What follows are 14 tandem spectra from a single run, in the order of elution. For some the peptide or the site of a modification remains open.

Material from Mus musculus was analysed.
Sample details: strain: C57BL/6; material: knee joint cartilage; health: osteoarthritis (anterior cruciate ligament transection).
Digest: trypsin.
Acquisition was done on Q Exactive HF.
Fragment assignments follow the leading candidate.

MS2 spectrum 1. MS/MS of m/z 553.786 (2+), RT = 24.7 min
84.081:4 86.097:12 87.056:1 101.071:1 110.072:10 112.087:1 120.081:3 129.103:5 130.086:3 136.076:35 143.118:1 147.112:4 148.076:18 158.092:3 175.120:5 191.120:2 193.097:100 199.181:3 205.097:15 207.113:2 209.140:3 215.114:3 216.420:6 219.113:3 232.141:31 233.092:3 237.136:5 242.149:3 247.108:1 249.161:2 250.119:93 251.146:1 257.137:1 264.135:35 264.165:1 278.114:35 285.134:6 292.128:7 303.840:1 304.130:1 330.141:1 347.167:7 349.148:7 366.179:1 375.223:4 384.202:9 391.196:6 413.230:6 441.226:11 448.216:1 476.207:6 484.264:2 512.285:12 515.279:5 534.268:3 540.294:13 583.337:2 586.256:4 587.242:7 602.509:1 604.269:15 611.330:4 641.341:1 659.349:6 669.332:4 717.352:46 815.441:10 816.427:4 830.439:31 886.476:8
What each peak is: 84.081 K-17 immonium, 110.072 H immonium, 120.081 F immonium, 129.103 y1-18, 130.086 y1-17, 136.076 Y immonium, 147.112 y1, 193.097 a1, 264.135 a2, 292.128 b2, 349.148 b3, 366.179 int(HVE), 375.223 y3, 384.202 int(VFH), 441.226 int(GVFH), 448.216 b4, 512.285 y4, 641.341 y5-18, 659.349 y5, 815.441 y7, 886.476 y8
Best match: (cam)-YAGVFHVEK [0.75] / anything else [0.25]

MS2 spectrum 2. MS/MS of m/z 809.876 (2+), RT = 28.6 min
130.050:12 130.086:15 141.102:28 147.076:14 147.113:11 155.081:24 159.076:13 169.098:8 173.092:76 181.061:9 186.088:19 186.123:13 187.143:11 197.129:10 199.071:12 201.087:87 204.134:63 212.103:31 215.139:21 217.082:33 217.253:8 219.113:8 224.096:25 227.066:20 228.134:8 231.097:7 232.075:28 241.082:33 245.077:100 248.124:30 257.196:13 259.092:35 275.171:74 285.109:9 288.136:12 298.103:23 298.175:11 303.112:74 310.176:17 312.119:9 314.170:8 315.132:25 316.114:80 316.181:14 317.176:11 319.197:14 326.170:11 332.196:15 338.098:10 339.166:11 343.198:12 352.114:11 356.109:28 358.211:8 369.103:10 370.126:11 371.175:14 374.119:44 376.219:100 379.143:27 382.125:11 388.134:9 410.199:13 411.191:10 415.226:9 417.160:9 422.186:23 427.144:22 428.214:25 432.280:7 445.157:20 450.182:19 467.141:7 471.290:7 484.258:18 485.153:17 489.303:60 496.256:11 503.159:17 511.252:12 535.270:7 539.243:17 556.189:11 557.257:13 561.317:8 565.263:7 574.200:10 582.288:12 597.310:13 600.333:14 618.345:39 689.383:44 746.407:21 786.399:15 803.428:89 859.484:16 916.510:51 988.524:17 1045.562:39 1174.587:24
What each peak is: 173.092 a2, 186.088 int(NA), 186.123 y1-18, 187.143 int(LT-28), 197.129 int(LT-18), 201.087 b2, 204.134 y1, 215.139 int(LT), 217.082 int(ED-28), 227.066 int(ED-18), 228.134 int(IN), 231.097 int(EE-28), 241.082 int(EE-18), 245.077 int(ED), 259.092 int(EE), 275.171 y2, 298.103 b3-18, 314.170 int(AEL), 315.132 int(NAE), 316.114 b3, 356.109 int(EDE-18), 358.211 y3-18, 370.126 int(EEE-18), 374.119 int(EDE), 376.219 y3, 388.134 int(EEE), 417.160 a4, 427.144 b4-18, 428.214 int(EINA), 445.157 b4, 471.290 y4-18, 489.303 y4, 503.159 int(EDEE), 556.189 b5-18, 574.200 b5, 600.333 y5-18, 618.345 y5, 689.383 y6, 786.399 y7-17, 803.428 y7, 916.510 y8, 1045.562 y9, 1174.587 y10
Best match: AEDEEEINAELTAK(cam) [0.70] / anything else [0.30]

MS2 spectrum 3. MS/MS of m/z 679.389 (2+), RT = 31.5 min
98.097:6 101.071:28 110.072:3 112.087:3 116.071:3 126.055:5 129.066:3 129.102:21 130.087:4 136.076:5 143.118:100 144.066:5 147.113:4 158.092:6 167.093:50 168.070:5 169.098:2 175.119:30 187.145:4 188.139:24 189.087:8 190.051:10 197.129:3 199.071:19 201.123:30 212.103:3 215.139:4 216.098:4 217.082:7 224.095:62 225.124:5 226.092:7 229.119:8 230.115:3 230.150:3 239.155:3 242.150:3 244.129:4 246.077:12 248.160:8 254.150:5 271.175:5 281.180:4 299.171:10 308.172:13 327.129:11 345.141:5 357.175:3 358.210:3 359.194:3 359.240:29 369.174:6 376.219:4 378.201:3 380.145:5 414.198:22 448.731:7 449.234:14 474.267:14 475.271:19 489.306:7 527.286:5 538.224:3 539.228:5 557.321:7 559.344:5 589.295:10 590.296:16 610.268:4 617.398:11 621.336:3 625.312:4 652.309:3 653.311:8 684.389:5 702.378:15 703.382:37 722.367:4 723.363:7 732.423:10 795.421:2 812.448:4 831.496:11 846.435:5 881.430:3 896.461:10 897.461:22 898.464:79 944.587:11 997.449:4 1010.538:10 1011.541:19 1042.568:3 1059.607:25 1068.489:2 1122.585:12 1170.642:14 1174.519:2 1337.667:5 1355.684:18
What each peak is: 101.071 Q immonium, 129.102 y1-18, 130.087 y1-17, 143.118 a1, 147.113 y1, 230.150 y2-18, 248.160 y2, 271.175 a2, 299.171 b2, 357.175 int(QDL), 358.210 y3-18, 359.194 y3-17, 376.219 y3, 414.198 b3, 489.306 y4, 527.286 b4, 617.398 y5, 723.363 b6-18, 732.423 y6, 831.496 y7, 944.587 y8, 1042.568 y9-17, 1059.607 y9, 1170.642 y10-17
Best match: (cam)-LQDLVDKLQTK [0.75] / anything else [0.25]

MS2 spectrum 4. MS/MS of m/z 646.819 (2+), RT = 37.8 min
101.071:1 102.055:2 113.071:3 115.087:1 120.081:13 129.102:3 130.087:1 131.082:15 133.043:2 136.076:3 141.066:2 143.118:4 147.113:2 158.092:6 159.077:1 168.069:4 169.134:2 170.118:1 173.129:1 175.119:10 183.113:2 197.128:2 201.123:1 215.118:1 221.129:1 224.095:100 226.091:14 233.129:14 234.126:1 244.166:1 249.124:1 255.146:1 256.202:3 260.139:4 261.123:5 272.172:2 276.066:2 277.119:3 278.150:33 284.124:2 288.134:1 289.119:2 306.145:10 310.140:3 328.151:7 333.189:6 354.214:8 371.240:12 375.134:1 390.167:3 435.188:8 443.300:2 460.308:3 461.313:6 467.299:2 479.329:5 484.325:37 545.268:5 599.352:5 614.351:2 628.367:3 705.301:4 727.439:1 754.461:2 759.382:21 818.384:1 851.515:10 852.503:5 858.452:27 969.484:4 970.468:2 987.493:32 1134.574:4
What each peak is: 102.055 E immonium, 120.081 F immonium, 131.082 a1, 133.043 C(cam) immonium, 158.092 y1-17, 159.077 b1, 169.134 int(PV-28), 175.119 y1, 197.128 int(PV), 249.124 int(FE-28), 276.066 int(C(cam)D), 277.119 int(FE), 278.150 a2, 288.134 b2-18, 306.145 b2, 354.214 y3-17, 371.240 y3, 375.134 int(VC(cam)D), 435.188 b3, 467.299 y4-17, 484.325 y4, 599.352 y5, 759.382 y6, 858.452 y7, 969.484 y8-18, 970.468 y8-17, 987.493 y8
Best match: (cam)-TFEVC(cam)DLPVR [0.85] / anything else [0.15]
Mods: carbamidomethylation on the N-terminus and carbamidomethylation on C5
Backbone bonds with an ion: 8 of 9
Protein: Coatomer subunit beta' (Copb2, O55029)
Order taken from the database: P8-V9

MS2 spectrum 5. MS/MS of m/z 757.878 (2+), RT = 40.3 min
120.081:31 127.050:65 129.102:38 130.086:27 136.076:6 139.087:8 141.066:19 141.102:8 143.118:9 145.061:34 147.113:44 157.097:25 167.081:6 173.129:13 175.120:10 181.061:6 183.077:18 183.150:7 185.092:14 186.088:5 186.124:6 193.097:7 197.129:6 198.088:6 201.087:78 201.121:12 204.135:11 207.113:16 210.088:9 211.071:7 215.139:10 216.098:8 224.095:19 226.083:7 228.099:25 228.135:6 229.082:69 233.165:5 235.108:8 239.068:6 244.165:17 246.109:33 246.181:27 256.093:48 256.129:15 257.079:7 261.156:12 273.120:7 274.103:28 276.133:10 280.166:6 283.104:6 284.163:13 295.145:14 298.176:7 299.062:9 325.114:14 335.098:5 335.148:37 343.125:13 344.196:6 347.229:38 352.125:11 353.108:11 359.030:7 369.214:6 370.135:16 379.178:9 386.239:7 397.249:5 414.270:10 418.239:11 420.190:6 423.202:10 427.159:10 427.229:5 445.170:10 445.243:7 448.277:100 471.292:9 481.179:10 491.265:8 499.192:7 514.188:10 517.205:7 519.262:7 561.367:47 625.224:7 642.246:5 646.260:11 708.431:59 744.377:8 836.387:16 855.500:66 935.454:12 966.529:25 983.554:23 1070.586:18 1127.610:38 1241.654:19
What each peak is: 120.081 F immonium, 129.102 y1-18, 130.086 y1-17, 145.061 a1, 147.113 y1, 197.129 int(IT-18), 198.088 int(TN-18), 215.139 int(IT), 216.098 int(TN), 246.109 a2, 246.181 y2, 256.093 b2-18, 273.120 int(TNG), 274.103 b2, 276.133 int(QF), 295.145 int(FF), 347.229 y3, 370.135 b3-18, 420.190 int(GSQF), 423.202 int(QFF), 427.159 b4-18, 445.170 b4, 448.277 y4, 514.188 b5-18, 561.367 y5, 642.246 b6-18, 708.431 y6, 855.500 y7, 966.529 y8-17, 983.554 y8, 1070.586 y9, 1127.610 y10, 1241.654 y11
Best match: (cam)-DTNGSQFFITTVK [0.60] / D(cam)TNGSQFFITTVK [0.05] / anything else [0.35]

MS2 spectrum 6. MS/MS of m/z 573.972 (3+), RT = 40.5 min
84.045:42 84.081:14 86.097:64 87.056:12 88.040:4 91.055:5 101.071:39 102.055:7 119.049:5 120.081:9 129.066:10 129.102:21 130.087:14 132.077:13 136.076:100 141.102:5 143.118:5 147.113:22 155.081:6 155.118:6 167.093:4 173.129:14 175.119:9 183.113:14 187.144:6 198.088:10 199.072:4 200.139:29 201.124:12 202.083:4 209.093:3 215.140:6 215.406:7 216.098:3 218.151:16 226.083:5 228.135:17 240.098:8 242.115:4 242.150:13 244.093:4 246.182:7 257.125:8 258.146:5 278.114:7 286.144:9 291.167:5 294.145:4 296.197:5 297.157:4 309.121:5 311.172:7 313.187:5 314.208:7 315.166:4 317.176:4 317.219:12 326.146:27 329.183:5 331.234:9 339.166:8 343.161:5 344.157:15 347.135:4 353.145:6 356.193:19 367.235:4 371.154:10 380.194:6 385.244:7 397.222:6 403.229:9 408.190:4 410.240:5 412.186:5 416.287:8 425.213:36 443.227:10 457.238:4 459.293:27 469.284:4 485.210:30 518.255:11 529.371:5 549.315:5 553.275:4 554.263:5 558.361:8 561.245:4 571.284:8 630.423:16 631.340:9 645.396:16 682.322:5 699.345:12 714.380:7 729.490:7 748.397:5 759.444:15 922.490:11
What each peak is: 84.045 Q-17 immonium, 84.081 K-17 immonium, 86.097 L/I immonium, 87.056 a1, 101.071 Q immonium, 129.066 int(GA), 129.102 y1-18, 130.087 y1-17, 136.076 Y immonium, 147.113 y1, 200.139 y2-18, 201.124 y2-17, 202.083 int(NS), 218.151 y2, 226.083 b2-17, 228.135 int(VQ), 242.150 int(GAL), 257.125 int(QQ), 278.114 int(YN), 311.172 int(QTV-18), 313.187 int(GALA), 314.208 y3-17, 315.166 int(SVGA), 326.146 b3-18, 329.183 int(QTV), 331.234 y3, 344.157 b3, 356.193 int(VQQ), 385.244 y4-17, 425.213 b4-18, 443.227 b4, 457.238 int(QTVQ), 459.293 y5, 553.275 b5-18, 554.263 b5-17, 558.361 y6, 571.284 b5, 645.396 y7, 682.322 b6-17, 699.345 b6, 759.444 y8, 922.490 y9
Best match: (cam)-GQTVQQVYNSVGALAK [0.75] / anything else [0.25]

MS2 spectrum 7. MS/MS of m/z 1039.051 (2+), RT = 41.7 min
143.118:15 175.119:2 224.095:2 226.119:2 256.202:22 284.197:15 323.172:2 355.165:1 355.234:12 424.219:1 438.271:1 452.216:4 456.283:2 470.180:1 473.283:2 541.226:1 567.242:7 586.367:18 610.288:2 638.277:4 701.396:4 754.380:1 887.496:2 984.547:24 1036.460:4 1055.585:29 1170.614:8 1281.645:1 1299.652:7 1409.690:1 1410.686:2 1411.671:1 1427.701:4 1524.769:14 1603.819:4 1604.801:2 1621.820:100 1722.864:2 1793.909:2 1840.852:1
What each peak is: 143.118 a1, 175.119 y1, 226.119 int(PQ), 256.202 a2, 284.197 b2, 323.172 int(PPQ), 355.234 b3, 424.219 int(TPPQ), 438.271 b4-18, 452.216 int(PPQE), 456.283 b4, 473.283 y4, 541.226 int(PQEDA), 567.242 int(PPQED), 586.367 y5, 638.277 int(PPQEDA), 701.396 y6, 754.380 y14-17(2+), 887.496 y8, 984.547 y9, 1055.585 y10, 1170.614 y11, 1281.645 y12-18, 1299.652 y12, 1409.690 y13-18, 1410.686 y13-17, 1427.701 y13, 1524.769 y14, 1603.819 y15-18, 1604.801 b15, 1621.820 y15, 1722.864 y16, 1793.909 y17
Best match: (cam)-ILATPPQEDAPSVDIANIR [0.70] / anything else [0.30]

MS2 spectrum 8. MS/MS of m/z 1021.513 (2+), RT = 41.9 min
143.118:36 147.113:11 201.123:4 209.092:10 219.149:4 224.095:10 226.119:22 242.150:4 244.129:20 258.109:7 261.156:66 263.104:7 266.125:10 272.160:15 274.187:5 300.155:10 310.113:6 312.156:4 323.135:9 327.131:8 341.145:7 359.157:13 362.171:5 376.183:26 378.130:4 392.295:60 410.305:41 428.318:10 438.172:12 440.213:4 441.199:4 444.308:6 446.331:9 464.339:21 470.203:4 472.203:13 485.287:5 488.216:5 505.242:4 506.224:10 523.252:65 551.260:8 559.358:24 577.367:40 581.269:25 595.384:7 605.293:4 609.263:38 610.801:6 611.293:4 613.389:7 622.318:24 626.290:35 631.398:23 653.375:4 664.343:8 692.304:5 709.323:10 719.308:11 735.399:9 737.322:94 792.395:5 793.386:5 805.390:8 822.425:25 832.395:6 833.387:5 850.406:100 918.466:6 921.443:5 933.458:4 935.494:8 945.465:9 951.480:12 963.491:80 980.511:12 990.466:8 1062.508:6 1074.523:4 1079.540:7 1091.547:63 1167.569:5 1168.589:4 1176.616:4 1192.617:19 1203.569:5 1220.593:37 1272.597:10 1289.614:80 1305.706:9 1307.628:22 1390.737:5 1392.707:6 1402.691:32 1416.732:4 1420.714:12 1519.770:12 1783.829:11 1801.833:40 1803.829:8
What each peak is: 143.118 a1, 147.113 y1, 201.123 int(SL), 242.150 int(QL), 244.129 y2-17, 258.109 int(QE), 261.156 y2, 263.104 int(FD), 266.125 int(HQ), 272.160 a2, 300.155 b2, 310.113 int(GDH), 359.157 y3-17, 362.171 int(VFD), 376.183 y3, 438.172 int(GDHQ), 472.203 b4, 505.242 y4-18, 506.224 y4-17, 523.252 y4, 581.269 a5, 605.293 y5-17, 609.263 b5, 610.801 b10(2+), 622.318 y5, 709.323 a6, 719.308 b6-18, 735.399 y6, 737.322 b6, 832.395 b7-18, 833.387 b7-17, 850.406 b7, 933.458 y8-18, 935.494 a8, 951.480 y8, 963.491 b8, 1062.508 y9-17, 1074.523 b9-17, 1079.540 y9, 1091.547 b9, 1192.617 y10, 1203.569 b10-17, 1220.593 b10, 1289.614 b11-18, 1305.706 y11, 1307.628 b11, 1392.707 a12, 1402.691 b12-18, 1416.732 y12-17, 1420.714 b12, 1519.770 b13
Best match: (cam)-LEGDHQLLQESLVFDNK [0.75] / anything else [0.25]

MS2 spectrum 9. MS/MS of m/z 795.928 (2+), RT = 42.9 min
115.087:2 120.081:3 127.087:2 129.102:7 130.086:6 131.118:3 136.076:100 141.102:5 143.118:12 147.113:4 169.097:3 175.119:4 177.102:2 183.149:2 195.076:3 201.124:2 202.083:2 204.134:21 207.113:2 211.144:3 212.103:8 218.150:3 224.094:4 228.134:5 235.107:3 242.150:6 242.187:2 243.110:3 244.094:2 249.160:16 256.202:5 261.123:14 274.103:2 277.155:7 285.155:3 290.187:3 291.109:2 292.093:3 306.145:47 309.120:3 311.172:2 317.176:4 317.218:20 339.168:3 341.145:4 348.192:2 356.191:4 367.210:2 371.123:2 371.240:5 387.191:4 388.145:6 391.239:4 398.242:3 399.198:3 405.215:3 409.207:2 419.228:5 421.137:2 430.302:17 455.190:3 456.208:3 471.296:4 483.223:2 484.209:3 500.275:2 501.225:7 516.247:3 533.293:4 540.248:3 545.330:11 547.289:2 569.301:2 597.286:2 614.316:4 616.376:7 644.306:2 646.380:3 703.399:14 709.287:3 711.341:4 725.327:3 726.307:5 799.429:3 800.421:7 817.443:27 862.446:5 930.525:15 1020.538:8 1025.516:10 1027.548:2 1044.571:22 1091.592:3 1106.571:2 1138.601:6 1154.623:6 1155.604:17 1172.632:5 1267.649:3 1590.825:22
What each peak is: no assignments
Best match: unassigned

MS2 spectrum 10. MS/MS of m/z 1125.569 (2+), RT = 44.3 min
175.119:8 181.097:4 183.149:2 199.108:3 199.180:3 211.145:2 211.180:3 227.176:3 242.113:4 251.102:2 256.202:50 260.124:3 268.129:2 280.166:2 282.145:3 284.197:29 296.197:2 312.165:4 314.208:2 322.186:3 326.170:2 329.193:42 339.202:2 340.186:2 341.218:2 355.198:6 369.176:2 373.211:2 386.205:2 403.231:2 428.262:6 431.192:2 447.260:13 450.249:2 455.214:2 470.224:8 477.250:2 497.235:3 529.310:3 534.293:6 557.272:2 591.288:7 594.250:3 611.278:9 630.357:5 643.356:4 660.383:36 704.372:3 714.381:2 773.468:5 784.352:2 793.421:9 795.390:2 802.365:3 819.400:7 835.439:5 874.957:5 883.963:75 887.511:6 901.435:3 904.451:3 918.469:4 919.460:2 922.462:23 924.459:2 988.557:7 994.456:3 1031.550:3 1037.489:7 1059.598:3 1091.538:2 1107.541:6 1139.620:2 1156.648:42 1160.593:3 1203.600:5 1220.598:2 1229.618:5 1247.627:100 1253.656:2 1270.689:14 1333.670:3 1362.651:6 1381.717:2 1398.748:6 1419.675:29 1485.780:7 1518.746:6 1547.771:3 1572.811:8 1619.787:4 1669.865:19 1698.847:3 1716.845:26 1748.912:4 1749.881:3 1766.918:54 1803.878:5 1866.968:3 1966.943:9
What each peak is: 175.119 y1, 181.097 int(PT-18), 183.149 int(PI-28), 199.108 int(PT), 211.145 int(PI), 251.102 int(YS), 256.202 a2, 284.197 b2, 312.165 y3-17, 326.170 int(DPI), 329.193 y3, 355.198 int(PTVG), 369.176 int(VGDP), 428.262 y4, 447.260 b3, 455.214 int(PIDE), 470.224 int(PTVGD), 529.310 y5, 534.293 b4, 630.357 y6, 714.381 b6-18, 793.421 y7, 904.451 y8-18, 922.462 y8, 1037.489 y9, 1229.618 y11-18, 1247.627 y11, 1362.651 y12, 1419.675 y13, 1518.746 y14, 1619.787 y15, 1698.847 y16-18, 1716.845 y16, 1803.878 y17, 1966.943 y18
Best match: (cam)-IIYSPTVGDPIDEYTTVPGR [0.75] / anything else [0.25]

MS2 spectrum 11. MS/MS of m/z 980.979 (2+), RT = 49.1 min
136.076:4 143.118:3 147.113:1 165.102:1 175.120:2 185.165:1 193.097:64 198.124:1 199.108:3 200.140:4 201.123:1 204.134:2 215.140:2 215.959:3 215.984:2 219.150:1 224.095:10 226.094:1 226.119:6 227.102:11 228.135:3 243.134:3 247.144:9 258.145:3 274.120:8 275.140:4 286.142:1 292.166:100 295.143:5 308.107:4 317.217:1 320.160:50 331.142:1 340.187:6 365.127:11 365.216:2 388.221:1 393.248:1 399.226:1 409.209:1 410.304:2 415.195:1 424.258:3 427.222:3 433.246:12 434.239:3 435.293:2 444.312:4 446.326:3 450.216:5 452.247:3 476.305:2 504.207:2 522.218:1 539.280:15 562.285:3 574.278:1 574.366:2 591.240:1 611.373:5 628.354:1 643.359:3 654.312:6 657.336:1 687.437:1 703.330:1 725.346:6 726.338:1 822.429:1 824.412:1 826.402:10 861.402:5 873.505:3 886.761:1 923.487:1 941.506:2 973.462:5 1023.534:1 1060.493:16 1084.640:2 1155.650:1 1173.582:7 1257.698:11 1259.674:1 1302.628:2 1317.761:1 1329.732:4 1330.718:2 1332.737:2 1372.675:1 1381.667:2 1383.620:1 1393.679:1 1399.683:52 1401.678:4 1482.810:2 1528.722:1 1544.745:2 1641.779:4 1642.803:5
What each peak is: 136.076 Y immonium, 147.113 y1, 193.097 a1, 199.108 int(EP-28), 200.140 y2-18, 201.123 y2-17, 215.140 int(LE-28), 227.102 int(EP), 243.134 int(LE), 292.166 a2, 320.160 b2, 340.187 int(LEP), 365.216 y3, 427.222 int(PEIS), 433.246 b3, 434.239 y4-18, 452.247 y4, 539.280 y5, 562.285 b4, 654.312 y6, 725.346 y7, 826.402 y8, 973.462 y9, 1060.493 y10, 1173.582 y11, 1302.628 y12, 1381.667 y13-18, 1399.683 y13, 1528.722 y14, 1641.779 y15
Best match: (cam)-YVLEPEISFTADSSFAK [0.75] / anything else [0.25]

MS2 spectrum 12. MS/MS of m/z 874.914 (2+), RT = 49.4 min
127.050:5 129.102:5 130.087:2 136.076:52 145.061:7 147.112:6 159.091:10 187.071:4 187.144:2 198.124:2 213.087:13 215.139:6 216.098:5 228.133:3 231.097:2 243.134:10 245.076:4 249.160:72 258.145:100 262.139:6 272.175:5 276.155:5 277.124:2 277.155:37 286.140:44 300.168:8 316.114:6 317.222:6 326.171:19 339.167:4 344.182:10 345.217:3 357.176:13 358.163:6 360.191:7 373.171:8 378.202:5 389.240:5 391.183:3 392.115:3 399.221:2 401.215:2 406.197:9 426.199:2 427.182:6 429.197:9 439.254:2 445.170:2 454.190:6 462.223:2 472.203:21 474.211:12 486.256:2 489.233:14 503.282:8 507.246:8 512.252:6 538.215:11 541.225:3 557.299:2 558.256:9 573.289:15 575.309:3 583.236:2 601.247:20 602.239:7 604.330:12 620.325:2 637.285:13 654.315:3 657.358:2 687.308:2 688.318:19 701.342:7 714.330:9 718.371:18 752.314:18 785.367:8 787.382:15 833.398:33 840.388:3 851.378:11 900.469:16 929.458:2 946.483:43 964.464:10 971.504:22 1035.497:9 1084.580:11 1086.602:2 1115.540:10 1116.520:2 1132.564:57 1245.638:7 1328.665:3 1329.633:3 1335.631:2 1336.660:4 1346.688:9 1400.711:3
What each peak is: 129.102 y1-18, 130.087 y1-17, 145.061 a1, 147.112 y1, 258.145 a2, 262.139 y2, 286.140 b2, 316.114 int(ADE), 339.167 b3-18, 357.176 b3, 358.163 int(DEL), 373.171 y3-18, 391.183 y3, 392.115 int(M(ox)ED), 399.221 int(ALVD), 426.199 y7(2+), 429.197 int(LADE), 454.190 b4-18, 472.203 b4, 538.215 y4, 573.289 y5-64, 583.236 b5-18, 601.247 b5, 637.285 y5, 688.318 y12-17(2+), 714.330 b6, 752.314 y6, 785.367 b7, 787.382 y7-64, 851.378 y7, 900.469 y8-64, 964.464 y8, 971.504 y9-64, 1035.497 y9, 1084.580 y10-64, 1328.665 y12-64
Best match: (cam)-DLADELALVDVM(ox)EDK [0.70] / anything else [0.30]

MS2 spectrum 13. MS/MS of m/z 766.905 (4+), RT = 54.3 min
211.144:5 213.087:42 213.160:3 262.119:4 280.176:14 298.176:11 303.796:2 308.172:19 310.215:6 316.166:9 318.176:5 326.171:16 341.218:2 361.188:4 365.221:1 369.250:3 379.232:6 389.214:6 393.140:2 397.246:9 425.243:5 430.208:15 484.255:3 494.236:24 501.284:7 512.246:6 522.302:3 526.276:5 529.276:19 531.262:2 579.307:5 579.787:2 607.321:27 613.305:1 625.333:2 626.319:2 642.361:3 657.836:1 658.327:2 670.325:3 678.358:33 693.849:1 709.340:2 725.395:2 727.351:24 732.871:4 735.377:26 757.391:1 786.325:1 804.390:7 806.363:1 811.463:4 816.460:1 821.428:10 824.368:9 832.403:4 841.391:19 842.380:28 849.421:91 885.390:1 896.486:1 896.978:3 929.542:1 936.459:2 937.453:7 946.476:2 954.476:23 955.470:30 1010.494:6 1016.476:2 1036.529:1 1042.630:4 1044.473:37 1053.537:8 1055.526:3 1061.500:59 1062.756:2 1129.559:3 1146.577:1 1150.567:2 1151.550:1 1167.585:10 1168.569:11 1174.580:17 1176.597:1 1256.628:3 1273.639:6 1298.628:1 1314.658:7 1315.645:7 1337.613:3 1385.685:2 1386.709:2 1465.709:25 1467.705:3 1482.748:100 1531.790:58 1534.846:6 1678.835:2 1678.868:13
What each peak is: 211.144 int(LP), 213.087 int(PD), 213.160 int(LV), 262.119 int(FN), 280.176 a2, 308.172 b2, 310.215 int(VLP), 316.166 int(PAF), 318.176 y3, 326.171 int(PDL), 361.188 int(FNV), 365.221 int(PVPA), 389.214 y4, 425.243 int(PDLV), 430.208 int(PAFN), 494.236 b4, 526.276 y5, 529.276 int(PAFNV), 607.321 b5, 613.305 y6, 642.361 int(PAFNVI), 657.836 y13(2+), 670.325 y7, 678.358 b6, 709.340 y8-18, 727.351 y8, 732.871 y15-18(2+), 735.377 b7, 821.428 a8, 824.368 y9-17, 832.403 b8-17, 841.391 y9, 849.421 b8, 896.486 y18(2+), 936.459 y10-18, 937.453 y10-17, 946.476 b9, 954.476 y10, 1036.529 y11-17, 1044.473 b10-17, 1053.537 y11, 1061.500 b10, 1150.567 y12-17, 1167.585 y12, 1174.580 b11, 1256.628 b12-17, 1273.639 b12, 1314.658 y13, 1385.685 y14, 1465.709 y15-17, 1482.748 y15, 1678.868 y17
Best match: H(cam)IADLAGNPDLVLPVPAFNVINGGSHAGNK [0.40] / (cam)-HIADLAGNPDLVLPVPAFNVINGGSHAGNK [0.35] / anything else [0.25]

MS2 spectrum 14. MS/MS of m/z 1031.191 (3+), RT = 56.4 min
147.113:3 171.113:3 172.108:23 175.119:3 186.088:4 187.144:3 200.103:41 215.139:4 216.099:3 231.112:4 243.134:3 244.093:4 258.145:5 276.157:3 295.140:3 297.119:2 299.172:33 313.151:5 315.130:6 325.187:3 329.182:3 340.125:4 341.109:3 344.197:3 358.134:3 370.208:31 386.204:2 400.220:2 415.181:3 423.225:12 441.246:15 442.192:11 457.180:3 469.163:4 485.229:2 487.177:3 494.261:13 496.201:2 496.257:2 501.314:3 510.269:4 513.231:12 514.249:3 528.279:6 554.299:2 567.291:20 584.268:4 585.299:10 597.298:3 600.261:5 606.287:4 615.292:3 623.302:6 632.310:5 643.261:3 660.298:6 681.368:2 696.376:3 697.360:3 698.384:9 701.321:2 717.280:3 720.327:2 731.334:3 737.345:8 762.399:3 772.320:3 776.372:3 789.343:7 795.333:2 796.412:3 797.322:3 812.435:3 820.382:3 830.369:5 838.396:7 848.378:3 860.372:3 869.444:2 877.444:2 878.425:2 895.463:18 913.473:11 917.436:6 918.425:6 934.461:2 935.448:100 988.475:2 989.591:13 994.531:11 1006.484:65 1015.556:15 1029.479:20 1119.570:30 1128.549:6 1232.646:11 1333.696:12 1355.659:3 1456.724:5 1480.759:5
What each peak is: 147.113 y1, 171.113 int(AV), 172.108 a2, 186.088 int(GQ), 187.144 int(TL-28), 200.103 b2, 215.139 int(TL), 216.099 int(NT), 243.134 int(LE), 244.093 int(NE), 258.145 y2-18, 276.157 y2, 295.140 int(PTN-18), 297.119 int(NEA-18), 299.172 b3, 313.151 int(PTN), 315.130 int(NEA), 329.182 int(LNT), 358.134 int(GDGQ), 370.208 b4, 386.204 int(GLNT), 415.181 int(LEGD), 423.225 y3, 441.246 b5, 442.192 int(PTNE), 494.261 y4, 510.269 b6-18, 513.231 int(PTNEA), 528.279 b6, 567.291 b7-18, 585.299 b7, 623.302 y5, 660.298 int(PTNEAF), 698.384 b8, 720.327 y6-17, 737.345 y6, 796.412 y14-17(2+), 812.435 b9, 820.382 y7-18, 838.396 y7, 895.463 b10-18, 913.473 b10, 917.436 y8-18, 918.425 y8-17, 935.448 y8, 988.475 y9-18, 994.531 b11-18, 1006.484 y9, 1119.570 y10, 1232.646 y11, 1333.696 y12, 1480.759 y13
Best match: (cam)-AAVAASGLNTVLEGDGQFTLLAPTNEAFEK [0.75] / anything else [0.25]